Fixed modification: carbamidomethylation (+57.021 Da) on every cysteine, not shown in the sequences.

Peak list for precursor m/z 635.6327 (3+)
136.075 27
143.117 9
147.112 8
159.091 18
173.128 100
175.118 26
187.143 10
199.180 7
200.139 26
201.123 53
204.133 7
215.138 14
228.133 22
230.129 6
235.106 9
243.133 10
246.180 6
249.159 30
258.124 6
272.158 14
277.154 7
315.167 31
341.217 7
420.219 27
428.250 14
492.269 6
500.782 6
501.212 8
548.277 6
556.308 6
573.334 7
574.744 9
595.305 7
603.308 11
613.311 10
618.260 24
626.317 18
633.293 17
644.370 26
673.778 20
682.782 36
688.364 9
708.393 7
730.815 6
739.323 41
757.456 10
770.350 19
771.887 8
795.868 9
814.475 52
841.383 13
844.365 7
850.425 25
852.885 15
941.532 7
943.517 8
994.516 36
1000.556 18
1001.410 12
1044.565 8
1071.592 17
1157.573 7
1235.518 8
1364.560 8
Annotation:
175.118  y1 +R
633.293  y5
770.350  y6 +H
841.383  y7 +A
1001.410  y8 +C
501.212  y8++
574.744  y9++ +F
1235.518  y10 +S
618.260  y10++
1364.560  y11 +E
682.782  y11++
739.323  y12++ +I
795.868  y13++ +L
852.885  y14++ +N
201.123  b2 +SI
315.167  b3 +N
428.250  b4 +L
673.778  y11-H2O++
730.815  y12-NH3++
844.365  y14-NH3++
173.128  a2
200.139  int. IN-CO
215.138  int. IE-CO
228.133  int. IN
235.106  int. SF
243.133  int. IE
341.217  int. INL
Candidate sequences:
1) SINLIESFCAHTENNR (0.99)
Modified residues: only the fixed ones
Calculated monoisotopic mass: 1903.8847 Da
Matched intensity: 53%
Neutral mass: 1903.876 Da
Order not fixed by the main ion series: S1-I2, T12-N15
Likely also present: LYGTQLFSDVK/2 at m/z 635.84, with y1 147.112, y2 246.180, b2 277.154, y5 595.305, y6 708.393, y9 994.516, y10 1157.573

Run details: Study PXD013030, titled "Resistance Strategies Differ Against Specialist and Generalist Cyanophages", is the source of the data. The protease here was trypsin. Data were collected with HCD fragmentation on Q Exactive.